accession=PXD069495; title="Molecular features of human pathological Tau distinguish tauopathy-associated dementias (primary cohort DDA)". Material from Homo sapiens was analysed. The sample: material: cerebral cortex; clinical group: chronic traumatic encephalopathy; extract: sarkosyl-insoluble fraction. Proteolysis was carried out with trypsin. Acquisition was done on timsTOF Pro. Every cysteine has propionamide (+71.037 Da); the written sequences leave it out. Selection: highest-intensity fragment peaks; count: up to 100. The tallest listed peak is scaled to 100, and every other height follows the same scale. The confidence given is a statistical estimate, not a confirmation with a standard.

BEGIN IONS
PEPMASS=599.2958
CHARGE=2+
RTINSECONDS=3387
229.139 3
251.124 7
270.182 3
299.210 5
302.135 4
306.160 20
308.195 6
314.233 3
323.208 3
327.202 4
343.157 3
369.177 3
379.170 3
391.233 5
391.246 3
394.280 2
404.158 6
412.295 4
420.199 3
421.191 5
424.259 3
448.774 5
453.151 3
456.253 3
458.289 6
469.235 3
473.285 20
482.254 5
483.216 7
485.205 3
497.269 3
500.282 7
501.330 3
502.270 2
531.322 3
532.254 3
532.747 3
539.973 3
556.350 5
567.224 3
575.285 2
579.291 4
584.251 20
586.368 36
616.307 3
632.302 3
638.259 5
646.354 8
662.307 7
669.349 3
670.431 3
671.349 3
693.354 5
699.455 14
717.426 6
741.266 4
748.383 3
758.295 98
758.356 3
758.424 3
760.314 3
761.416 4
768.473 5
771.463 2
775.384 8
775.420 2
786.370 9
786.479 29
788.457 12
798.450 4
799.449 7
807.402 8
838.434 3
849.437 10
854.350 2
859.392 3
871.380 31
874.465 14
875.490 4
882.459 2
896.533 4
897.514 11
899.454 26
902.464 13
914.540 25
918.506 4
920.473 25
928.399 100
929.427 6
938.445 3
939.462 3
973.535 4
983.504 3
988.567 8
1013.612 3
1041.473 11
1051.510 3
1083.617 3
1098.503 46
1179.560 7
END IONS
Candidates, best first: {"VGLGICYDMR": "confident"}
PTMs: only the fixed ones | Matched intensity: 40% | Bonds covered: 8 of 9 | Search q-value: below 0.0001 | Protein: Omega-amidase NIT2 (NIT2, Q9NQR4) | Residues: 148-157 | Taxon: Homo sapiens | Neutral mass: 1196.577 Da | Order taken from the database: M9-R10
Peak identities: 306.16 y2; 421.19 y3; 584.25 y4; 758.30 y5; 871.38 y6; 928.40 y7; 1041.47 y8; 1098.50 y9; 270.18 b3; 327.20 b4; 404.16 y3-NH3; 567.22 y4-NH3; 741.27 y5-NH3; 854.35 y6-NH3; 299.21 a4